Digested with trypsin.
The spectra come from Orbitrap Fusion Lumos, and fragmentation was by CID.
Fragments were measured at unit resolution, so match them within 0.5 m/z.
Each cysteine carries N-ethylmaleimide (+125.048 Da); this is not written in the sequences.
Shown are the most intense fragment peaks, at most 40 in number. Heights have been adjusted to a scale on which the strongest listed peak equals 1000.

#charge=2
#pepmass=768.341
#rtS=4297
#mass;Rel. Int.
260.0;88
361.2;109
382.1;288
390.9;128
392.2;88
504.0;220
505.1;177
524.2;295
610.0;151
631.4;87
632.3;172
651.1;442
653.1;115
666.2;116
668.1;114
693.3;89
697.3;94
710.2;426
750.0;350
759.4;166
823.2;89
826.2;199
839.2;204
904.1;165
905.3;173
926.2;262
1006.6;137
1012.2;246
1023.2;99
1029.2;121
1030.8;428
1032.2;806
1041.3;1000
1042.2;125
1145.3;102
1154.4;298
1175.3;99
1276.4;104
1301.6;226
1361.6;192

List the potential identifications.
AYFIDSEGEYWR - confident

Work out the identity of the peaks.
361.2 = y2, 382.1 = b3, 524.2 = y3, 610.0 = b5, 651.1 = y10++, 653.1 = y4, 697.3 = b6, 710.2 = y5, 759.4 = precursor-H2O++, 826.2 = b7, 839.2 = y6, 926.2 = y7, 1012.2 = b9, 1023.2 = y8-H2O, 1041.3 = y8, 1042.2 = y8 isotope, 1154.4 = y9, 1175.3 = b10, 1301.6 = y10, 1361.6 = b11

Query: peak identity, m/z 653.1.
What appears at m/z 653.1 is y4, namely the last 4 residues (EYWR), charge 1+.

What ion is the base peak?
It is y8 at m/z 1041.3: the last 8 residues (DSEGEYWR), charge 1+.

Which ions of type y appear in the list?
y2, y3, y4, y5, y6, y7, y8, y9 and y10.

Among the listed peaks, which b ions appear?
b3, b5, b6, b7, b9, b10 and b11.